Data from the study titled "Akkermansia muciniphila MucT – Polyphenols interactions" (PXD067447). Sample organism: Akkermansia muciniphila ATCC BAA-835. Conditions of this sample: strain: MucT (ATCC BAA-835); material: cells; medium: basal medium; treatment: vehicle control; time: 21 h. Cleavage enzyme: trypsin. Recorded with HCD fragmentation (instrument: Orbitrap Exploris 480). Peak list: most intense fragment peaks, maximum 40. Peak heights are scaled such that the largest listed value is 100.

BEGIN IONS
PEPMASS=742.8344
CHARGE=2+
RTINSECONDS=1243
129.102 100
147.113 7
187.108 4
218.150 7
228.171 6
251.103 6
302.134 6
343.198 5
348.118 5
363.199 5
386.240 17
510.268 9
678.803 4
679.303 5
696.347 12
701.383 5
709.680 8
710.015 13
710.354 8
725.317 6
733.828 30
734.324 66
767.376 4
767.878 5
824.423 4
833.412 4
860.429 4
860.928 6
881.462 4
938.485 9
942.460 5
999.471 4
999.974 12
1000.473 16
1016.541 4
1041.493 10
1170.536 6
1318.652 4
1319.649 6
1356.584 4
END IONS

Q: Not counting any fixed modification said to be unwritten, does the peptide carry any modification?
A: Negative.

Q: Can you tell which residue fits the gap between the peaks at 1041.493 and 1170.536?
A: The difference is 129.043, which corresponds to glutamate (E), residue mass 129.043.

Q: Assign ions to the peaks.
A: 734.324 is prec-NH3^2+, 733.828 is prec-H2O^2+, 696.347 is y(5), 1041.493 is y(9), 938.485 is y(8), 510.268 is y(4), 1170.536 is y(10), 363.199 is y(3), 679.303 is y(12)^2+ isotope, 881.462 is y(7), 678.803 is y(12)^2+

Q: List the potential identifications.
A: QGEECGGKWFTSR (almost certain, 99%)

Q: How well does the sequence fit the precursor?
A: The deviation from the calculated m/z of 742.8330 is +1.9 ppm.

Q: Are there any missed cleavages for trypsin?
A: missed=1; after K8.

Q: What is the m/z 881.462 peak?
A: mz=881.462; ion=y(7); description=the last 7 residues (GKWFTSR), charge 1+